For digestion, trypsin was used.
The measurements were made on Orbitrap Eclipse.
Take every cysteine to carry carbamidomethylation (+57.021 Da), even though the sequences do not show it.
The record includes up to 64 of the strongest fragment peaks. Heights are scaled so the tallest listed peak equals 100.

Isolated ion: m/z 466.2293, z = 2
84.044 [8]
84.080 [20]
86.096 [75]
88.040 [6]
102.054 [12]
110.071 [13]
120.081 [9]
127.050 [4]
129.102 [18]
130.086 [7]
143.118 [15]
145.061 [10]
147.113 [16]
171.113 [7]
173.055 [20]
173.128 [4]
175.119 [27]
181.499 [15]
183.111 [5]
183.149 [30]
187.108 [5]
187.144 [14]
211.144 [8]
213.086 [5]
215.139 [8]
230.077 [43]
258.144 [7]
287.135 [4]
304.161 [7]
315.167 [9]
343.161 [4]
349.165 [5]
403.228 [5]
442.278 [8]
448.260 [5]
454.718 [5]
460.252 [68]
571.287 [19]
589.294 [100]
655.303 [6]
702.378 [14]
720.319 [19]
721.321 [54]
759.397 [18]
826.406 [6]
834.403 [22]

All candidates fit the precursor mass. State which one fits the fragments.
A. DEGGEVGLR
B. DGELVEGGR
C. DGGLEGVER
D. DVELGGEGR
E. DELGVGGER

(C)

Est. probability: 99%
Interpreted peaks:
84.044 imm E-H2O
86.096 imm L/I
88.040 a1
102.054 imm E
143.118 internal GL-CO
145.061 a2
171.113 internal GL
173.055 b2
175.119 y1
230.077 b3
287.135 y2-NH3
304.161 y2
315.167 a4
343.161 b4
403.228 y3
460.252 y4
571.287 y5-H2O
589.294 y5
702.378 y6
759.397 y7